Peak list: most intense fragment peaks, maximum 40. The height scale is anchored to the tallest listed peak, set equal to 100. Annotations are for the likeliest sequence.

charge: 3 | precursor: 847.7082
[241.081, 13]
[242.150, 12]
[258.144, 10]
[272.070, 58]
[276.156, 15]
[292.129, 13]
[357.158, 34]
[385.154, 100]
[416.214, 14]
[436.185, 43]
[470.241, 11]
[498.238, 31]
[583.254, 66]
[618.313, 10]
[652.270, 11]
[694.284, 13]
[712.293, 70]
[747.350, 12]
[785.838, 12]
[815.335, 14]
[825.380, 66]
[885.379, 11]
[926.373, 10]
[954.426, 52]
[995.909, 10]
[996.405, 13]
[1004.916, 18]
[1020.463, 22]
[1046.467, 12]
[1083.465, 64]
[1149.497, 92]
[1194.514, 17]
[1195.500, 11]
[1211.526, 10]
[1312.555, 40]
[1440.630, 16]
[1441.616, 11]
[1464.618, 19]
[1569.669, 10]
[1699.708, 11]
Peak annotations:
276.156 → y2
436.185 → y3
583.254 → y4
292.129 → y4++
712.293 → y5
825.380 → y6
954.426 → y7
1083.465 → y8
1211.526 → y9
885.379 → y13++
258.144 → y2-H2O
694.284 → y5-H2O
1004.916 → y15-NH3++
272.070 → b2-NH3
385.154 → b3-NH3
498.238 → b4-NH3
1020.463 → b8-NH3
1149.497 → b9-NH3
1312.555 → b10-NH3
1440.630 → b11-NH3
1569.669 → b12-NH3
242.150 → QL internal
Sequence: C(cam)QLLQQHEEYQEELEFC(cam)EK as its M+1 isotope, probability 90%
Modified residues: carbamidomethylation on C1 and carbamidomethylation on C17
Theoretical neutral mass: 2539.0995 Da
Intensity explained: 77%
Source protein: Hsp70-binding protein 1 (HSPBP1, Q9NZL4)
Position in protein: 325-343
Species: Homo sapiens
Observed mass: 2540.103 Da (M+1 peak)
Order not shown by the fragments: C1-Q6, H7-Y10, E18-K19

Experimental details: Taxonomy: Homo sapiens. Fragmentation method: HCD.